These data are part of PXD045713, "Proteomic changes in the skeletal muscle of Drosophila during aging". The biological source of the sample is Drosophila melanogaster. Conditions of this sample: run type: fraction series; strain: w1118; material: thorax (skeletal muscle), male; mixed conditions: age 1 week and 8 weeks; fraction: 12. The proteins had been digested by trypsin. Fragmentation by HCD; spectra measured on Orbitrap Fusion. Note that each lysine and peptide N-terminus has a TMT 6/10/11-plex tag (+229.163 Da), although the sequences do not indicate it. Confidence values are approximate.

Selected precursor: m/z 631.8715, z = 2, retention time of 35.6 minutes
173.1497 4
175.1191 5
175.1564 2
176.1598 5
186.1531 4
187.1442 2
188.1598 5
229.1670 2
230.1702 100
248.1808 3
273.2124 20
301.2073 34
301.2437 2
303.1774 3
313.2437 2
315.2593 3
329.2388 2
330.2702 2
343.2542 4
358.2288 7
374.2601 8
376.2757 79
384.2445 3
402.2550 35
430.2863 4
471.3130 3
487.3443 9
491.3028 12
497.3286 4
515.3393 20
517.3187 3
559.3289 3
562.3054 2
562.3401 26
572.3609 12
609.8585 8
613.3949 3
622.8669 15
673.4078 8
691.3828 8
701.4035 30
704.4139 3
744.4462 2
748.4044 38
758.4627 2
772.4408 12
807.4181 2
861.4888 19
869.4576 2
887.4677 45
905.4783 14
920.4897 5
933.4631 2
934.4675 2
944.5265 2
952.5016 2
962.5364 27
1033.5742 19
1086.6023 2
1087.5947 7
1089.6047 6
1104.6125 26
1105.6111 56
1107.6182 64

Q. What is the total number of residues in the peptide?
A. 8 residues long.

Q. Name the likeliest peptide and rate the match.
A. ATLGEADK (firm)

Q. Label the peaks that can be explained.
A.
376.28,y_1
491.30,y_2
562.34,y_3
691.38,y_4
748.40,y_5
861.49,y_6
962.54,y_7
301.21,b_1
402.26,b_2
515.34,b_3
572.36,b_4
701.40,b_5
772.44,b_6
887.47,b_7
944.53,y_7-H2O
384.24,b_2-H2O
497.33,b_3-H2O
869.46,b_7-H2O
273.21,a_1
374.26,a_2
487.34,a_3
673.41,a_5
744.45,a_6
622.87,prec-H2O²⁺
230.17,cleaved tag

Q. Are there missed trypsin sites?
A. None.

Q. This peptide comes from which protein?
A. Alpha-actinin, sarcomeric (Actn, P18091), residues 588 to 595.

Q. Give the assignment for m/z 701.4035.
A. m/z 701.4035 is due to b_5, that is, the first 5 residues (ATLGE), charge 1+.